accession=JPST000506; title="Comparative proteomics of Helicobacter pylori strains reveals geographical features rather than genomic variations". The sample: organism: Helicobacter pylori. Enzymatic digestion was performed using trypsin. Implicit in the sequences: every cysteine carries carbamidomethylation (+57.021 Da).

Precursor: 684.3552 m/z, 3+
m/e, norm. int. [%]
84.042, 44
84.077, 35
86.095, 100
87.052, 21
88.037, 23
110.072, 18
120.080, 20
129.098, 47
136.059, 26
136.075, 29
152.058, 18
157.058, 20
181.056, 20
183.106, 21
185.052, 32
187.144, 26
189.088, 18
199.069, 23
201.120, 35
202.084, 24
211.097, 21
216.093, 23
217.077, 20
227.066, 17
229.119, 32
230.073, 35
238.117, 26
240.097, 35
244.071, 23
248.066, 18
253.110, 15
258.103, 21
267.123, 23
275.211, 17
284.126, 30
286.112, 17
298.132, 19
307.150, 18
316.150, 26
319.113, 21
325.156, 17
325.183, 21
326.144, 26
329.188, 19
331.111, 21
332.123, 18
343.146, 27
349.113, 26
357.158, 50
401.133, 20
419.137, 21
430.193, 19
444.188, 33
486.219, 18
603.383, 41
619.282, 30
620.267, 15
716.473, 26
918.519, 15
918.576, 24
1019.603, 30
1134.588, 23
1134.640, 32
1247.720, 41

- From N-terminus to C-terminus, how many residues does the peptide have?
  It has 18 residues.

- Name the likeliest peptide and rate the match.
  NDLSCTIIDTSDISQIKK - confident

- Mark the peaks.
  84.042: immonium Q-NH3
86.095: immonium L/I
87.052: a1+
88.037: immonium D
202.084: a2+
230.073: b2+
275.211: y2+
316.150: internal DLS
325.156: b3-H2O+
326.144: b3-NH3+
329.188: internal ISQ
331.111: internal SCT-H2O
349.113: internal SCT
419.137: internal DTSD
430.193: b4+
603.383: y5+
716.473: y6+
918.519: y8+
1019.603: y9+
1134.588: y10+
1247.720: y11+